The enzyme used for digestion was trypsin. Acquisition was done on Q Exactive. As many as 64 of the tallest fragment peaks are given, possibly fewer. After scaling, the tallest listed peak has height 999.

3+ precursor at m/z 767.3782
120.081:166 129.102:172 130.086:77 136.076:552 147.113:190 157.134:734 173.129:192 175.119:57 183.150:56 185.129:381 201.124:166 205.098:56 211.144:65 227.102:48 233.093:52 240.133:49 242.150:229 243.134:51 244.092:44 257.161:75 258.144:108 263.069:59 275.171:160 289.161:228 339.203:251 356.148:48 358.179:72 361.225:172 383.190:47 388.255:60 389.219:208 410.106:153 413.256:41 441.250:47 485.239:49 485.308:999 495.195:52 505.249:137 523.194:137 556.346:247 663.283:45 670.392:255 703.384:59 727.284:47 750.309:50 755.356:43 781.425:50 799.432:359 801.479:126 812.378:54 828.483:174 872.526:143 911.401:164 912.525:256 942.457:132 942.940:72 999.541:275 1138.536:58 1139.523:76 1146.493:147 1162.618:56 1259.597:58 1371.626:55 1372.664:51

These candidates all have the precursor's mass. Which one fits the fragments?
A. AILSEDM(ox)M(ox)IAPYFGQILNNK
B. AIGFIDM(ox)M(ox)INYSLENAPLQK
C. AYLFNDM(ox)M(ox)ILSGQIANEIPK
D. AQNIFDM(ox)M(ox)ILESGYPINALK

Answer: B
Matched b and y ions stand at 2 for A, 14 for B, 2 for C and 1 for D.

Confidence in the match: almost certain, 99%
Annotation:
485.308 → y4
157.134 → a2
136.076 → Imm-Y
185.129 → b2
799.432 → y7
999.541 → y9
670.392 → y6
339.203 → internal PLQ
556.346 → y5
242.150 → b3
389.219 → b4
173.129 → internal SL-CO
147.113 → y1
129.102 → y1-H2O
361.225 → a4
120.081 → Imm-F
201.124 → internal SL
911.401 → b8
275.171 → y2
410.106 → internal DM(ox)M(ox)
258.144 → y2-NH3
130.086 → y1-NH3
257.161 → y2-H2O
211.144 → internal PL
388.255 → y3
263.069 → internal DM(ox)
1138.536 → b10
183.150 → internal PL-CO
205.098 → internal GF
1162.618 → y10
243.134 → internal LE
781.425 → y7-H2O
244.092 → internal EN